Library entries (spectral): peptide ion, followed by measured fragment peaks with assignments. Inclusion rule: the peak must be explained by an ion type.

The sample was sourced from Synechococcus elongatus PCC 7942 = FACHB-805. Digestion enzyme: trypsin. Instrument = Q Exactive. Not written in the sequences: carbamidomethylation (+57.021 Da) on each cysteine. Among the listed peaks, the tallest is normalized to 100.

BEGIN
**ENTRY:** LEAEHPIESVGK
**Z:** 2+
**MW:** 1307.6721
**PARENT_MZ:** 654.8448
Mass,INTENSITY,annotation
102.0553,16,imm. E
110.0716,100,imm. H
129.1023,96,y1-H2O+
130.0864,41,y1-NH3+
147.1127,49,y1+
186.1236,27,y2-H2O+
187.1078,16,y2-NH3+
204.1343,93,y2+
215.1388,62,a2+
243.1339,69,b2+
303.2022,15,y3+
314.1714,27,b3+
338.1443,26,internal AEH
340.1866,20,internal PIE
390.2350,23,y4+
427.2192,22,internal PIES
519.2751,14,y5+
533.7784,16,y10++
552.2780,32,a5+
580.2713,37,b5+
729.4136,84,y7+
866.4670,20,y8+
988.4658,16,b9-H2O+
1006.4777,16,b9+
END
ID confidence: 0.99